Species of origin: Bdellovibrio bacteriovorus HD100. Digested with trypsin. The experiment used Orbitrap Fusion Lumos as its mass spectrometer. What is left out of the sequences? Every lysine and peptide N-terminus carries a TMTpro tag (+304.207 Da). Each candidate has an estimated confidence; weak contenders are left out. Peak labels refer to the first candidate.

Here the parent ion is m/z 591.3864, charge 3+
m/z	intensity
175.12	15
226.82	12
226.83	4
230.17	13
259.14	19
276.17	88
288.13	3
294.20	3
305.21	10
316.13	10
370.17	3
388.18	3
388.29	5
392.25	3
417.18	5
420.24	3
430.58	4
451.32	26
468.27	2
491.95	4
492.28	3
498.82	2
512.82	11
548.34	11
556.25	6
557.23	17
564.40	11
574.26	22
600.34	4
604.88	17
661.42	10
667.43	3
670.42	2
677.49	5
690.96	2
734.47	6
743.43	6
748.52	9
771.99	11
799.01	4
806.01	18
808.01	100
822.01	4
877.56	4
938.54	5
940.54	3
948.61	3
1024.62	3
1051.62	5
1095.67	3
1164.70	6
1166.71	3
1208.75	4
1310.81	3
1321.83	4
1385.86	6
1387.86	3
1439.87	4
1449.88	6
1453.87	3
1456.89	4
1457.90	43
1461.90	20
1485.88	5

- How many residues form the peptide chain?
  8 residues in total.

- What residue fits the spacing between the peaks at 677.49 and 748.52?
  The difference is 71.03, which corresponds to alanine (A), residue mass 71.04.

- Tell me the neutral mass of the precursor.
  Subtract 1.00728 from the m/z and multiply the result by 3: 1771.137 Da.

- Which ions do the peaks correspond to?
  451.32 is y1; 564.40 is y2; 677.49 is y3; 748.52 is y4; 1024.62 is b4; 512.82 is b4^2+; 1095.67 is b5; 548.34 is b5^2+; 1208.75 is b6; 604.88 is b6^2+; 1321.83 is b7; 661.42 is b7^2+; 305.21 is whole tag

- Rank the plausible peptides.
  KEASAILK - 90%